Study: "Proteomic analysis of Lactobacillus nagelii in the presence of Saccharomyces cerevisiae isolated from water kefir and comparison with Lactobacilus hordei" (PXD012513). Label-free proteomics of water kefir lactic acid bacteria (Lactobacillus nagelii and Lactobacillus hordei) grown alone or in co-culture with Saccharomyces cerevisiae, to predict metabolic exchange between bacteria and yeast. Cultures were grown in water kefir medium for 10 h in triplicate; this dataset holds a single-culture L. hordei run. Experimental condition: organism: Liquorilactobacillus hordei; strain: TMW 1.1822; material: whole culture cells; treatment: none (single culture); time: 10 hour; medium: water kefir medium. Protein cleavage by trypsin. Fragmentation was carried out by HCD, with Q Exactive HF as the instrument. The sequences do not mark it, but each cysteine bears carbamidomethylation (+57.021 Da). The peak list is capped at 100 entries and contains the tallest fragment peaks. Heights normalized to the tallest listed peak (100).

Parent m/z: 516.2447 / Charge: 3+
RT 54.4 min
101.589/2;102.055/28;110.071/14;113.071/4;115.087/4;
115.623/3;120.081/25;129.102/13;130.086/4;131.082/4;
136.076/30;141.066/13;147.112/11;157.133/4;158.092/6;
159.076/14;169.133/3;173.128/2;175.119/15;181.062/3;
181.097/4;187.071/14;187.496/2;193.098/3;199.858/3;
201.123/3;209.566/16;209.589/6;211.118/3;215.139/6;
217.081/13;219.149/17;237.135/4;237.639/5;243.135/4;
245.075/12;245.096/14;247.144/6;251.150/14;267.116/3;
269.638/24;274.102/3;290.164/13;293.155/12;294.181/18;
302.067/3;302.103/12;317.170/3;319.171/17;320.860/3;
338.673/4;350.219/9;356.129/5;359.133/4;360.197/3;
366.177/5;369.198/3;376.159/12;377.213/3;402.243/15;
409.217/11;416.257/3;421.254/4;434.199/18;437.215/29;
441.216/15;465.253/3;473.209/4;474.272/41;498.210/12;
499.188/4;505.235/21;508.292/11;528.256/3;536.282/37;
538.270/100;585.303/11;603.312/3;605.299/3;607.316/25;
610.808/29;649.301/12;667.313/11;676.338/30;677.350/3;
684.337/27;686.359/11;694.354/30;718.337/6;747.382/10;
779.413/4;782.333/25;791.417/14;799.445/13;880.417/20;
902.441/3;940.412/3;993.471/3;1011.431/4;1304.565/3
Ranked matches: {"ADIHVASADEPM(ox)FK": "firm"}
Mass error: -0.7 ppm; Backbone bonds with an ion: 11 of 13; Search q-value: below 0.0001; Protein's organism: Liquorilactobacillus hordei; Order not fixed by the main ion series: A1-D2, I3-H4
Peaks accounted for: imm. E at 102.055; imm. H at 110.071; imm. F at 120.081; y1-H2O at 129.102; y1-NH3 at 130.086; y1 at 147.112; a2 at 159.076; b2 at 187.071; internal-DE-CO at 217.081; internal-HV at 237.135; y4-CH4SO(2+) at 237.639; internal-DE at 245.075; internal-PM(ox) at 245.096; internal-IH at 251.150; y4(2+) at 269.638; internal-SAD at 274.102; y2 at 294.181; b7-H2O(2+) at 338.673; internal-IHV at 350.219; internal-DIH at 366.177; a4 at 409.217; internal-IHVA at 421.254; b4 at 437.215; y3 at 441.216; y4-CH4SO at 474.272; b10(2+) at 505.235; b5 at 536.282; y4 at 538.270; y5-CH4SO at 603.312; b6 at 607.316; y5-H2O at 649.301; y5 at 667.313; b7-H2O at 676.338; b7 at 694.354; y6-CH4SO at 718.337; b8-H2O at 747.382; y6 at 782.333; b9 at 880.417; y8 at 940.412; y9 at 1011.431